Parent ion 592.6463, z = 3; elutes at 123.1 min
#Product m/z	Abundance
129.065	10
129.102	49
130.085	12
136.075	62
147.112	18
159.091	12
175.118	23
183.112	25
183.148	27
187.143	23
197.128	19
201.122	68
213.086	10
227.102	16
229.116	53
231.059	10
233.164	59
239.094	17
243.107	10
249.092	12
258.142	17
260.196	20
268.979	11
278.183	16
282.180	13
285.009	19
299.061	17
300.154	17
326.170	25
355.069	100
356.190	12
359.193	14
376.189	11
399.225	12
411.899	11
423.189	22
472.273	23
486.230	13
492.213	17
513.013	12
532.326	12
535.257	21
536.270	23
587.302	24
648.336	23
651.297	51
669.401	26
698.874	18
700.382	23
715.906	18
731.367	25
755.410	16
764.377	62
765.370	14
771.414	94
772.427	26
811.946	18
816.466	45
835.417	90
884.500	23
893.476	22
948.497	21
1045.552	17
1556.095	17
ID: EVFIGANPLAIDLM[Oxidation]EK - near certain
Monoisotopic mass: 1774.9175 Da | Precursor mass error: -0.3 ppm | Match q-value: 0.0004 | Neutral mass: 1774.917 Da
Explained peaks: 129.10: y1-H2O | 130.09: y1-NH3 | 147.11: y1 | 201.12: a2 | 229.12: b2 | 243.11: int. GAN | 258.14: y2-H2O | 282.18: int. PLA | 300.15: int. AID | 356.19: int. IGAN | 376.19: b3 | 423.19: y3 | 472.27: y4-CH4SO | 536.27: y4 | 587.30: y5-CH4SO | 651.30: y5 | 700.38: y6-CH4SO | 731.37: b7 | 764.38: y6 | 771.41: y7-CH4SO | 835.42: y7 | 884.50: y8-CH4SO | 948.50: y8 | 1045.55: y9

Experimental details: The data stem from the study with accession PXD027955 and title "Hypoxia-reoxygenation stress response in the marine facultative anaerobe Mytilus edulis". This one is from Mytilus edulis. The sample: material: digestive gland mitochondria; extract: phosphoprotein enrichment; treatment: normoxic control. Digestion of the proteins employed trypsin. The measurements were made on Q Exactive.